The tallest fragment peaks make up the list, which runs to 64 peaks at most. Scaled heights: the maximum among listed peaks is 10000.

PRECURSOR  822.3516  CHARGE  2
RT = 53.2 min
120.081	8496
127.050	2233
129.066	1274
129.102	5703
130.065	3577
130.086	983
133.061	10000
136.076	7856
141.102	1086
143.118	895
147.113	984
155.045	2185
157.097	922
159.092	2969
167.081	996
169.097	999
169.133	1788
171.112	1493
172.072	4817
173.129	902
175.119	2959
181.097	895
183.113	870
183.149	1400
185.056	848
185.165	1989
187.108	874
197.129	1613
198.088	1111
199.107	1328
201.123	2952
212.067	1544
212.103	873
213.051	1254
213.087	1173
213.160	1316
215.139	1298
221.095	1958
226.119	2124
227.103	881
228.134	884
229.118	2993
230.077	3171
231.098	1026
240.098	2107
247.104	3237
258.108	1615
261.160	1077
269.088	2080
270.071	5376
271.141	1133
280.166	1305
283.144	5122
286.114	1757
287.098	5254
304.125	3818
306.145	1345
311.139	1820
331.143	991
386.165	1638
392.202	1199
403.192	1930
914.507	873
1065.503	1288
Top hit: FYTEDGNWDLVGNN
Confidence: 0.90
Modifications: none | Chemical formula: C73H98N18O26 | Calculated monoisotopic mass: 1642.6900 Da | Explained intensity: 41% | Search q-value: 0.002 | Measured neutral mass: 1642.689 Da | Peptide ends: one end was not made by the enzyme | Order taken from the database: F1-Y2, T3-L10
Marked peaks: {"133.061": "y1", "120.081": "F immonium", "136.076": "Y immonium", "287.098": "y3-NH3", "283.144": "a2", "304.125": "y3", "247.104": "y2", "230.077": "y2-NH3", "159.092": "W immonium", "403.192": "y4", "311.139": "b2", "286.114": "y3-H2O", "386.165": "y4-NH3", "271.141": "internal VGN"}

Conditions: Biological source: Mus musculus. Sample details: material: kidney mitochondrial membranes; genotype: wild type; health: healthy; time: age 4-5 weeks. The proteins were cleaved with trypsin. Run on Q Exactive HF, fragmented with HCD.